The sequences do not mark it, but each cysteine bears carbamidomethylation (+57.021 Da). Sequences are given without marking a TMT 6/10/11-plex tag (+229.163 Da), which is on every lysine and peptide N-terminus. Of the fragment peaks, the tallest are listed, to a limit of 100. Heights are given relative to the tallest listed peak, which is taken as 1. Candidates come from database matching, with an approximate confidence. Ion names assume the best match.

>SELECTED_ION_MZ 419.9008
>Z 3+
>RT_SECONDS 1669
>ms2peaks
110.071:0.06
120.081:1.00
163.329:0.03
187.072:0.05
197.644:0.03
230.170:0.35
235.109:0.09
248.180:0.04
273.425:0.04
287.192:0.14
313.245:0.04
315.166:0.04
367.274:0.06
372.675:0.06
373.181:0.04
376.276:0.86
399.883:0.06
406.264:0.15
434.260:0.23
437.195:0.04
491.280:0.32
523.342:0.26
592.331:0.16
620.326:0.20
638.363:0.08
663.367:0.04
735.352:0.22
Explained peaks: 376.276 (y1) | 523.342 (y2) | 638.363 (y3) | 287.192 (b1) | 434.260 (b2) | 491.280 (b3) | 620.326 (b4) | 735.352 (b5) | 406.264 (a2) | 592.331 (a4) | 187.072 (internal GE) | 120.081 (imm(F)) | 230.170 (whole tag)
Candidate: GFGEDFK 0.99
Elemental formula: C53[13C]8H90N10[15N]2O16; Calculated monoisotopic mass: 1256.6807 Da; Mass error: -0.1 ppm; Intensity explained: 86%; Bond coverage: 6 of 6; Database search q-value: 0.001; Taxon: Homo sapiens; Measured neutral mass: 1256.681 Da; Order not fixed by the main ion series: none

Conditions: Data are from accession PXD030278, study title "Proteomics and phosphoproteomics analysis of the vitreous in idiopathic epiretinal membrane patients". The biological source of the sample is Homo sapiens. The proteins were cleaved with trypsin. Peptides were fragmented with HCD and the spectra were recorded on Orbitrap Exploris 480.